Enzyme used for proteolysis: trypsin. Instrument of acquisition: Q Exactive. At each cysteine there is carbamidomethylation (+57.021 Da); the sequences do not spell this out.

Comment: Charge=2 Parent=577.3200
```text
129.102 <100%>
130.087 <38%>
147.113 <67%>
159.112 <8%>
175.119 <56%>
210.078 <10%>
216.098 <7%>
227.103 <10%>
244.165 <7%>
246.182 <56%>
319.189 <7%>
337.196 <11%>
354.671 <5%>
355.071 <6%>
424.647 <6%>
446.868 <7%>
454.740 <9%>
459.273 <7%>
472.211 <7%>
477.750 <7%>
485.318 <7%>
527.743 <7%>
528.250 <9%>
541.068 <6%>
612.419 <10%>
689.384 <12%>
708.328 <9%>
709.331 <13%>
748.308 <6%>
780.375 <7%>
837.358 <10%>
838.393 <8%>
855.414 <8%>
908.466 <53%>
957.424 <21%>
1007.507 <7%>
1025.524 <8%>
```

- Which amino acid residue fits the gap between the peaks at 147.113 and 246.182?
  Taking the difference yields 99.069, in agreement with valine (V), residue mass 99.068.

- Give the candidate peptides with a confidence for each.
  {"KAHQLQSDVK": 0.99}

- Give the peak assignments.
  129.102 y1-H2O+, 130.087 y1-NH3+, 147.113 y1+, 216.098 int(QS), 246.182 y2+, 319.189 b3-H2O+, 337.196 b3+, 454.740 b8++, 477.750 y8++, 689.384 y6+, 908.466 b8+, 1007.507 b9+, 1025.524 y9+

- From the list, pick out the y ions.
  y1, y2, y6, y8 and y9.

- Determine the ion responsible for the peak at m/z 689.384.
  m/z 689.384 is labelled y6+, which refers to the last 6 residues (LQSDVK), charge 1+.